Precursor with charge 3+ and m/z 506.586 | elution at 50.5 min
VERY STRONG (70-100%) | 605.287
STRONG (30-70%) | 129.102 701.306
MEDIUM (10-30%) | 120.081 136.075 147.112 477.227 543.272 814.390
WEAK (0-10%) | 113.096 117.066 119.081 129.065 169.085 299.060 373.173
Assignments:
y1: 147.112
y4: 477.227
y6: 605.287
b7: 701.306
b8: 814.390
y1-H2O: 129.102
y3-NH3: 373.173
internal GA: 129.065
Peptide: DGVKADDLVGASQDK
Confidence in the match: 90%
Modifications: none
Monoisotopic mass: 1516.7369 Da
Explained intensity: 70%
Cleavages seen: 5 of 14
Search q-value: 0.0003
Protein match: Thioredoxin H-type (TRXH, P80028)
Protein's organism: Chlamydomonas reinhardtii

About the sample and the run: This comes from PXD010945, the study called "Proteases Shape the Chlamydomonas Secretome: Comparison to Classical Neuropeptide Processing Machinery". Taxonomy: Chlamydomonas reinhardtii. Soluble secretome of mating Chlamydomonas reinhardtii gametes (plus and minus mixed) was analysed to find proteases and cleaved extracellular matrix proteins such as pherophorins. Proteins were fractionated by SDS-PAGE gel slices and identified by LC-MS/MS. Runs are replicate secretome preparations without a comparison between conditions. The digesting enzyme was trypsin. The measurements were made on Orbitrap Fusion.